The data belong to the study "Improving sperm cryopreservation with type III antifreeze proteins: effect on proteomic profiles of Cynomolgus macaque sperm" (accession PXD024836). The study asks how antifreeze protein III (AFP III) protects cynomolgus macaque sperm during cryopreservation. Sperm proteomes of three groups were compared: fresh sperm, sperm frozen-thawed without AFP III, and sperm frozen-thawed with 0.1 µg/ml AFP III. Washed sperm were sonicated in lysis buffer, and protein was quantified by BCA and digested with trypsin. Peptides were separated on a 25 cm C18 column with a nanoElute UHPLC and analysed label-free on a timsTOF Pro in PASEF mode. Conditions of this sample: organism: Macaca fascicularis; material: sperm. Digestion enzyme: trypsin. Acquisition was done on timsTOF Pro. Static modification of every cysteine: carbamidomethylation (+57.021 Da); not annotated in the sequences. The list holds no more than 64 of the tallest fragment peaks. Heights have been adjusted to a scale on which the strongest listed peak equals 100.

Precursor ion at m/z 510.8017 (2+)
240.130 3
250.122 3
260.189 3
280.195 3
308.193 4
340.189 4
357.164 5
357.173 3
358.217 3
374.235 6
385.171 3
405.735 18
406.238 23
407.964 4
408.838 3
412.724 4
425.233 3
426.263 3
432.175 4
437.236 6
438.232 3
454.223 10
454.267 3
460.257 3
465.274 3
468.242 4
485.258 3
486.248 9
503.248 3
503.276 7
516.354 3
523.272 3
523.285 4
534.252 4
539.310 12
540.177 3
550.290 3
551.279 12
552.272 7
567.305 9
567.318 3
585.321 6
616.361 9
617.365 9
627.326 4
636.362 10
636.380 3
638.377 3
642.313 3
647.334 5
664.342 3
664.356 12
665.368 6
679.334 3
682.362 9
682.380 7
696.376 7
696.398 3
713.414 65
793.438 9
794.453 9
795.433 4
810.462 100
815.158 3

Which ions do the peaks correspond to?
308.193 b3; 357.173 internal LEN; 374.235 y3; 405.735 y7(2+); 437.236 internal PPLE; 454.223 internal PLEN; 486.248 y4-NH3; 503.276 y4; 551.279 internal PPLEN; 567.305 internal PLENL; 616.361 y5; 664.356 internal PPLENL; 713.414 y6; 793.438 y7-NH3; 810.462 y7

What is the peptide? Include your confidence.
PLPPLENLK, confident